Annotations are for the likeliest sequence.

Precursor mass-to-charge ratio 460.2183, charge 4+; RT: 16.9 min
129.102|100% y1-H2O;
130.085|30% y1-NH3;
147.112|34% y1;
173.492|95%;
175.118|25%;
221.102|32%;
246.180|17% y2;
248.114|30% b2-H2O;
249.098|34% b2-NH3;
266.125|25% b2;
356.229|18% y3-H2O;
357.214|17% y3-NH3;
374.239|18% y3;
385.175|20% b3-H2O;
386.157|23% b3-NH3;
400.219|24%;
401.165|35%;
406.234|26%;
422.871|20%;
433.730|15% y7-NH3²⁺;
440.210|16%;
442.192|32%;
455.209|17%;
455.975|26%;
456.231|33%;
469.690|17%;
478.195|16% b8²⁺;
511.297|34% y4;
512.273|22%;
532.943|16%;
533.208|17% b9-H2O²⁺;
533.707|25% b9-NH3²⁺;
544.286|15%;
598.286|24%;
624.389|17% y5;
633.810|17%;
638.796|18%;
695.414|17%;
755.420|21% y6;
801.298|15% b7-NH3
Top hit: QHHEDGNHQMLHQVK - 99%
Precursor error: +0.2 ppm | Share of listed intensity explained: 50% | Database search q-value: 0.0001 | From protein: Beta-mannosidase (Manba, Q8K2I4) | Position in protein: 586-600 | Stretches of unproven order: Q1-H2, H3-H8

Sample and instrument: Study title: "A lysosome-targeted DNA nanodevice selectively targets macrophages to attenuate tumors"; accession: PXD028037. Species: Mus musculus. Protein digestion was performed with trypsin. Fragmentation was carried out by HCD, with Orbitrap Fusion Lumos as the instrument.